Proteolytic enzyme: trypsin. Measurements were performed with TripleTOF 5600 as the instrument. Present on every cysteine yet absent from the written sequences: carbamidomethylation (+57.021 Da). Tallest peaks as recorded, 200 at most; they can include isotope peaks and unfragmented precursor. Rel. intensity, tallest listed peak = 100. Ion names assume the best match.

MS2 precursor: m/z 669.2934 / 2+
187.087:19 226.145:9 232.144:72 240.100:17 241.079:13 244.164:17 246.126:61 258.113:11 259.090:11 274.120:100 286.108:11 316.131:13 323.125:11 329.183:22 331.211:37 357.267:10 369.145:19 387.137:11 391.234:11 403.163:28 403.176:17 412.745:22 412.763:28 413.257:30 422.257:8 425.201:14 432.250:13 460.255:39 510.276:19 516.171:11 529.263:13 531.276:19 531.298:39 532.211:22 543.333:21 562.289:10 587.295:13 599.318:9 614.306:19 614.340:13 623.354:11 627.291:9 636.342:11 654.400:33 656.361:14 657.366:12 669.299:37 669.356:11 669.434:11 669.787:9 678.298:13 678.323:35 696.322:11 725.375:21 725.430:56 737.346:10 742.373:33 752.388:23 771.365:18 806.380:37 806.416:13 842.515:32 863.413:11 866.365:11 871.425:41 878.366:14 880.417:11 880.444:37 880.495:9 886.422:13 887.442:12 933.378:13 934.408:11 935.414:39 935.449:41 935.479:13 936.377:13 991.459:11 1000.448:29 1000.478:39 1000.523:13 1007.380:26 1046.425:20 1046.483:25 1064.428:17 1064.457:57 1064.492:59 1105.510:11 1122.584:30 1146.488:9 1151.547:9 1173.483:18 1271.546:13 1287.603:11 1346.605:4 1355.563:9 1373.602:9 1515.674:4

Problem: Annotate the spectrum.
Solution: 232.144 [y2], 331.211 [y3], 460.255 [y4], 531.298 [y5], 678.323 [y6], 806.380 [y7], 935.414 [y8], 1064.457 [y9], 274.120 [b2], 403.163 [b3], 532.211 [b4], 1007.380 [b8], 1000.478 [y9-CH4SO], 1046.483 [y9-H2O], 246.126 [a2], 669.299 [precursor++]

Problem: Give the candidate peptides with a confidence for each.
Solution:
* SWEEQM[Oxidation]AEVGR: 0.99